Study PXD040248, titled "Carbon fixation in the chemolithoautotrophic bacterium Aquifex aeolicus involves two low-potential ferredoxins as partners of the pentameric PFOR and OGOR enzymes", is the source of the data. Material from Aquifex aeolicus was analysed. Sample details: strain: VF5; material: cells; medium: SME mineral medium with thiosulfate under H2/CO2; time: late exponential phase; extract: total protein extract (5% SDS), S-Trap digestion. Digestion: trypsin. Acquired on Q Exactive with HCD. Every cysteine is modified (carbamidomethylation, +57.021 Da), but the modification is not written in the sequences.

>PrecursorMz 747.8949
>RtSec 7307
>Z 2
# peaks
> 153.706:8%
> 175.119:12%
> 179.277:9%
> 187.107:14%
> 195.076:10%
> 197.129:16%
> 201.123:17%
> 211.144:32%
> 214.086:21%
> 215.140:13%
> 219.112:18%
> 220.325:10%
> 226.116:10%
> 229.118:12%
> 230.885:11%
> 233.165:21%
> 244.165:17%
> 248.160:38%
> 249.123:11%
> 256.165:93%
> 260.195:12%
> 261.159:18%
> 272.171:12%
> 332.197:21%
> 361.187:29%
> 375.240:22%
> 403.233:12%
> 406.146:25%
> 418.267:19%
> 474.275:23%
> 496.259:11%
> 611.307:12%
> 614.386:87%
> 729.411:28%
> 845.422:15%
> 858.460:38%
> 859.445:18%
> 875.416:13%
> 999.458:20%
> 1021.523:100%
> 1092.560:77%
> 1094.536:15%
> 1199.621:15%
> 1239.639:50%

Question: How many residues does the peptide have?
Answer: Residues: 14.

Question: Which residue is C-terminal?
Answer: Lysine, written K.

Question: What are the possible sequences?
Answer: AALFAYEDPVAVTK
Match probability: 99%

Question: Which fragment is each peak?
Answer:
* 197.129 = internal PV
* 201.123 = internal VT
* 219.112 = internal FA
* 233.165 = internal LF-CO
* 248.160 = y(2)
* 256.165 = b(3)
* 261.159 = internal LF
* 332.197 = internal ALF
* 375.240 = a(4)
* 403.233 = b(4)
* 418.267 = y(4)
* 474.275 = b(5)
* 611.307 = y(11)-H2O++
* 614.386 = y(6)
* 729.411 = y(7)
* 858.460 = y(8)
* 1021.523 = y(9)
* 1092.560 = y(10)
* 1239.639 = y(11)